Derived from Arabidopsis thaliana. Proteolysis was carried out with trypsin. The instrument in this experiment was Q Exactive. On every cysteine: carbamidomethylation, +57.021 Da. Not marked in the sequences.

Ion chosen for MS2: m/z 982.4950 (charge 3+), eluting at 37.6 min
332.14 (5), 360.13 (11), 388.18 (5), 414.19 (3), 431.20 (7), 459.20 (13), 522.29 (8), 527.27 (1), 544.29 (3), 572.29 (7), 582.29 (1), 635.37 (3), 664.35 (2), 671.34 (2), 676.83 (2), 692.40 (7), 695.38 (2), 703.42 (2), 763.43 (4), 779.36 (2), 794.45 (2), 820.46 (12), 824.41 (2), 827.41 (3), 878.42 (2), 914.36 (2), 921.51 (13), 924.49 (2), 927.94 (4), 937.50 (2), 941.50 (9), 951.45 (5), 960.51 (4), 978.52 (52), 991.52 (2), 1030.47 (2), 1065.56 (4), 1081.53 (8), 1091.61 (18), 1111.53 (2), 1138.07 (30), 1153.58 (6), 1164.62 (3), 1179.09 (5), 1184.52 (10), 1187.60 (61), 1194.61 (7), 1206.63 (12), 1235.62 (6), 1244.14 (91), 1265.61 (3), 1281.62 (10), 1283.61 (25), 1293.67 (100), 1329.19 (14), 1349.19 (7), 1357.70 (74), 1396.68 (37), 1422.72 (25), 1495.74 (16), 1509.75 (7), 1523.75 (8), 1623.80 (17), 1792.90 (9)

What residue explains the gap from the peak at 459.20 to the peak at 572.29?
The gap amounts to 113.09; the matching residue is leucine or isoleucine (L/I) at residue mass 113.08.

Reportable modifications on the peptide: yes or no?
The answer is no.

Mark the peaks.
y4 = 522.29, y5 = 635.37, y6 = 692.40, y7 = 763.43, y8 = 820.46, y9 = 921.51, y10 = 978.52, y11 = 1091.61, y12 = 1206.63, y13 = 1293.67, y14 = 1422.72, y17 = 1792.90, y21^2 = 1138.07, y22^2 = 1187.60, y23^2 = 1244.14, y25^2 = 1329.19, y26^2 = 1357.70, b4 = 360.13, b5 = 459.20, b6 = 572.29, b7 = 671.34, b9 = 941.50, b11 = 1153.58, b14 = 1523.75, b17^2 = 927.94, y10-H2O = 960.51, y22-NH3^2 = 1179.09, y23-NH3^2 = 1235.62, y26-NH3^2 = 1349.19, b12-NH3 = 1265.61, a6 = 544.29

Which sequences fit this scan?
- ACGAVIVNRPDELQESDIGTGAGLFEVK	99%

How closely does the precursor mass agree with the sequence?
m/z (calc) = 982.4940; error = +1.1 ppm.

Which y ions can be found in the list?
y4, y5, y6, y7, y8, y9, y10, y11, y12, y13, y14, y17, y21, y22, y23, y25 and y26.